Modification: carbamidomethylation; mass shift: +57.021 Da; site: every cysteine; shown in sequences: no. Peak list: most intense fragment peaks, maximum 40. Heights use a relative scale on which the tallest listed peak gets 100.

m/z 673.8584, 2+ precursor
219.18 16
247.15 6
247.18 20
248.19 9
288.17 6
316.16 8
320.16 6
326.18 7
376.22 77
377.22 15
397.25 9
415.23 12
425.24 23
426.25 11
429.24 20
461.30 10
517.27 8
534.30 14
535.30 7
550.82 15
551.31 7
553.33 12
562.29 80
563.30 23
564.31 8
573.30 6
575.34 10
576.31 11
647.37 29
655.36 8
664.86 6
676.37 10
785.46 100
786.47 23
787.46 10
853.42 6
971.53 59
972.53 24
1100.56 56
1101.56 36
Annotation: y2 +KT (248.19), y4 +NV (461.30), y5 +N (575.34), y5(2+) (288.17), y7 +IP (785.46), y8 +W (971.53), y9 +E (1100.56), y9(2+) (550.82), b2 +FV (247.18), b3 +E (376.22), b4 +W (562.29), y6-NH3 (655.36), a2 (219.18), a4 (534.30), a5 (647.37), parent-H2O(2+) (664.86), b3 isotope (377.22), b4 isotope (563.30), y7 isotope (786.47), y8 isotope (972.53), y9 isotope (1101.56)
Candidate peptides:
1. FVEWIPNNVKT (prob. 99%)
Modifications: none
Theoretical neutral mass: 1345.7030 Da
Precursor error: -0.6 ppm
Bonds covered: 6 of 10
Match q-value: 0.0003
Measured neutral mass: 1345.702 Da
Specificity: one end was not made by the enzyme
Order taken from the database: F1-V2, I5-P6, N8-V9, K10-T11

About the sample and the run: Source species: Homo sapiens. Sample conditions: material: neural retina; clinical group: healthy (no visual impairment). The protease here was chymotrypsin. The instrument in this experiment was timsTOF Pro 2. Expect fragment mass errors of up to 0.5 m/z.